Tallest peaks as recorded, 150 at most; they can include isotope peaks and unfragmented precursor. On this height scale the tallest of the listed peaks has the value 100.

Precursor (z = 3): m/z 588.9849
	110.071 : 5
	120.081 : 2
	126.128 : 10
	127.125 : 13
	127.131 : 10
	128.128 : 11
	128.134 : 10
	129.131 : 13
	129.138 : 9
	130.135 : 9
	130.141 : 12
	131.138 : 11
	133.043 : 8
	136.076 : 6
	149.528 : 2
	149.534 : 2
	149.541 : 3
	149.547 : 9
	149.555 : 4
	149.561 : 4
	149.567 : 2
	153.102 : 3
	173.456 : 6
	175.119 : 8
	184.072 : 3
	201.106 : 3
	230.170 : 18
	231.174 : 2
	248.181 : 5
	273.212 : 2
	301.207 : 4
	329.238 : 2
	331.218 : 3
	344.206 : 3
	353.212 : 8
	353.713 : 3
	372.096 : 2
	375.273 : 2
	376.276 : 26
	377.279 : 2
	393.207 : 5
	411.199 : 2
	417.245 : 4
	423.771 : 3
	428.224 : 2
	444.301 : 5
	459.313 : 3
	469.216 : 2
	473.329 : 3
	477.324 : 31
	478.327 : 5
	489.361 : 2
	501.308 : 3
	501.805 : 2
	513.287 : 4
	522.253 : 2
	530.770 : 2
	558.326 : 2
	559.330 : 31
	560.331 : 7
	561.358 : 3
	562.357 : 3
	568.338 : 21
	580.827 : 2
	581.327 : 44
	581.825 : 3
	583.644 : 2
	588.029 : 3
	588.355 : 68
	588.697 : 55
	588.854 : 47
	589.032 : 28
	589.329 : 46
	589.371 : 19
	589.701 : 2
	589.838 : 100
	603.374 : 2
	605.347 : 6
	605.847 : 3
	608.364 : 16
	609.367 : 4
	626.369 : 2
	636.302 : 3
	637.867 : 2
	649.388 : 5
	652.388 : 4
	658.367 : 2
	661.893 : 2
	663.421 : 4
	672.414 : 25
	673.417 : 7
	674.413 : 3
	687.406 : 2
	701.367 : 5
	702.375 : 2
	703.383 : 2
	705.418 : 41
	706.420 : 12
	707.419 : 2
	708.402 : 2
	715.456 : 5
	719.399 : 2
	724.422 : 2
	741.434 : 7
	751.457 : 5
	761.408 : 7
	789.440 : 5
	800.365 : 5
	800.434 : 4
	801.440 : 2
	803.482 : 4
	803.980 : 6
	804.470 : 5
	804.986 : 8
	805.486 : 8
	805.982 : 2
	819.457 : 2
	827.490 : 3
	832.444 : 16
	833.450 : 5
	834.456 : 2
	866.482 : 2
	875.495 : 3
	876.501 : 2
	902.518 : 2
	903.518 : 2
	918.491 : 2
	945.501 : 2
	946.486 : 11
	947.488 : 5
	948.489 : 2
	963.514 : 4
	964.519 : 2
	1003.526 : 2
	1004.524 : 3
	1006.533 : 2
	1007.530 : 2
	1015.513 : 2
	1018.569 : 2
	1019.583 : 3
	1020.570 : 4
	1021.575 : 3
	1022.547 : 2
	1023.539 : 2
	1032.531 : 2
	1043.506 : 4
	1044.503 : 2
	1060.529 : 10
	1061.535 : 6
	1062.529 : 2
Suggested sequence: (tmt)-TIDLC(cam)NNPMTK(tmt)
Confidence: 0.99
PTMs: a TMT 6/10/11-plex tag on the N-terminus, carbamidomethylation on C5 and a TMT 6/10/11-plex tag on K11
Calculated mass: 1763.9316 Da
Backbone bonds with an ion: 10 of 10
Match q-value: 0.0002
Source protein: UDP-glucose:glycoprotein glucosyltransferase 1 (UGGT1, Q9NYU2)
Residues: 1489-1499
Precursor neutral mass: 1763.933 Da
Stretches of unproven order: none
Assignments:
y4: 705.418
y2: 477.324
b3: 559.330
y1: 376.276
b4: 672.414
tag ion: 230.170
y3: 608.364
b5: 832.444
tag reporter: 129.131
tag reporter: 127.125
y4 iso1: 706.420
tag reporter: 130.141
b6: 946.486
tag reporter: 128.128
tag reporter: 131.138
tag reporter: 128.134
b7: 1060.529
tag reporter: 126.128
tag reporter: 127.131
tag reporter: 129.138
tag reporter: 130.135
imm. C(cam): 133.043
y4++: 353.212
b4 iso1: 673.417
b3 iso1: 560.331
b7 iso1: 1061.535
b5 iso1: 833.450
b6 iso1: 947.488
y2 iso1: 478.327
b2: 444.301
y3 iso1: 609.367
b7-NH3: 1043.506
y4++ iso1: 353.713
y2-H2O: 459.313
y4-H2O++: 344.206
b1: 331.218
y1 iso1: 377.279
b7-NH3 iso1: 1044.503
a7: 1032.531
b5 iso2: 834.456
b7 iso2: 1062.529
y5: 819.457
y4-H2O: 687.406
y4 iso2: 707.419
tag ion iso1: 231.174
a6: 918.491
b6 iso2: 948.489

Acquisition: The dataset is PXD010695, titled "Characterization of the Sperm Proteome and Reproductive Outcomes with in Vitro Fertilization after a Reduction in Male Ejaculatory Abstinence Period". Species sampled: Homo sapiens. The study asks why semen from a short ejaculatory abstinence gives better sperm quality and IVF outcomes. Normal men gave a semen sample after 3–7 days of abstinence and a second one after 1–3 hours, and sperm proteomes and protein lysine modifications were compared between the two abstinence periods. Sample conditions: material: sperm from semen; clinical group: normal. Proteolytic enzyme: trypsin. The instrument in this experiment was Orbitrap Fusion; ions were fragmented by HCD.